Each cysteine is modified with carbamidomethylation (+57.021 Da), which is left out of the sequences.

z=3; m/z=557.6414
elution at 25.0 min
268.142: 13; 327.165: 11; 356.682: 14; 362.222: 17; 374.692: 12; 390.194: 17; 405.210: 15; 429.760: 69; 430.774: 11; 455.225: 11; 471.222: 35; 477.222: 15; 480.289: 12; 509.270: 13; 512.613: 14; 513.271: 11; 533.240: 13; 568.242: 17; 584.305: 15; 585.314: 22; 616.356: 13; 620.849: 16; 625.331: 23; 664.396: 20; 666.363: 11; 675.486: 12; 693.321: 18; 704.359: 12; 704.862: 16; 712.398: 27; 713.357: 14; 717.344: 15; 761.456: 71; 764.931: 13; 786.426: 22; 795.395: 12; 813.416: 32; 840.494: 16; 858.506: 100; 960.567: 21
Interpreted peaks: y5 664.396, y6 761.456, y7 858.506, y7++ 429.760, y8++ 480.289, y14++ 786.426, b6 625.331, b7++ 356.682, b8 813.416, y7-H2O 840.494, b8-H2O 795.395, int KDPN 455.225, int PPEF 471.222, int PPEFL 584.305, int PPEFLK 712.398
Rank 1: VKDPNASTPPEFLKK
Certainty: strong
Calculated monoisotopic mass: 1669.9039 Da
Intensity explained: 57%
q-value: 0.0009
Observed mass: 1669.902 Da
Residues the ladder does not order: K2-A6, E11-K15

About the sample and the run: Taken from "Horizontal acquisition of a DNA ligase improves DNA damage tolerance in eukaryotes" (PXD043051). The biological source of the sample is Adineta vaga. Sample details: material: whole animal soluble protein extract. Enzymatic digestion was performed using trypsin. The instrument in this experiment was timsTOF Pro.